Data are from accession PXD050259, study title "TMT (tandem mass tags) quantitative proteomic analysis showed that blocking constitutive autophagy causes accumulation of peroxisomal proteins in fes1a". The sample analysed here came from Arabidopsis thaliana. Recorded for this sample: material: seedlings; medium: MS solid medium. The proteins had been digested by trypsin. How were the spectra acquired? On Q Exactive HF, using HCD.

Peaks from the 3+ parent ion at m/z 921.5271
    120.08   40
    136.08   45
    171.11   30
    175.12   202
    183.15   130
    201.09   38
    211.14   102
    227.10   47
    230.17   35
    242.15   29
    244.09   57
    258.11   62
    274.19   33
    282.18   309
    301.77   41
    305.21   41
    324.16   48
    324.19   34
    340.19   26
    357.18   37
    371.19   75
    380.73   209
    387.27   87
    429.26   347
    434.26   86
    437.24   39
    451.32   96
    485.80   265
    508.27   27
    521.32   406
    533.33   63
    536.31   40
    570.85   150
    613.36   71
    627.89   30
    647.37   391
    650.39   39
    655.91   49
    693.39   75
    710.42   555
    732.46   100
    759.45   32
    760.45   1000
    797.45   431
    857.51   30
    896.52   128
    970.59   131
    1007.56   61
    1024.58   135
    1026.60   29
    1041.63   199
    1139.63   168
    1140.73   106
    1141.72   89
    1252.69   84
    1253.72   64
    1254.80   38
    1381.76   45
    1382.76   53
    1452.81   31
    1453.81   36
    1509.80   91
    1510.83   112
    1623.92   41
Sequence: [TMTpro]-EVNIPIAVLGAEIDQVSPPELVR
Match probability: 50%
Alternatives: [TMTpro]-EVNLPIAVLGAEIDQVSPPELVR - 50%
Peak annotations for the leading candidate:
- y1, 175.12
- y2, 274.19
- y3, 387.27
- y5, 613.36
- y6, 710.42
- y7, 797.45
- y8, 896.52
- y9, 1024.58
- y11, 1252.69
- y14, 1509.80
- b1, 434.26
- b2, 533.33
- b3, 647.37
- b4, 760.45
- b5, 857.51
- b6, 970.59
- b7, 1041.63
- y6-NH3, 693.39
- y9-NH3, 1007.56
- a4, 732.46
- internal AV, 171.11
- internal IP-CO, 183.15
- internal AE, 201.09
- internal IP, 211.14
- internal PE, 227.10
- internal LGA, 242.15
- internal DQ, 244.09
- internal GAE, 258.11
- internal PIA, 282.18
- internal PPE, 324.16
- internal PEL, 340.19
- internal IDQ, 357.18
- internal LGAE, 371.19
- internal PPEL, 437.24
- internal PPELV, 536.31
- intact tag, 305.21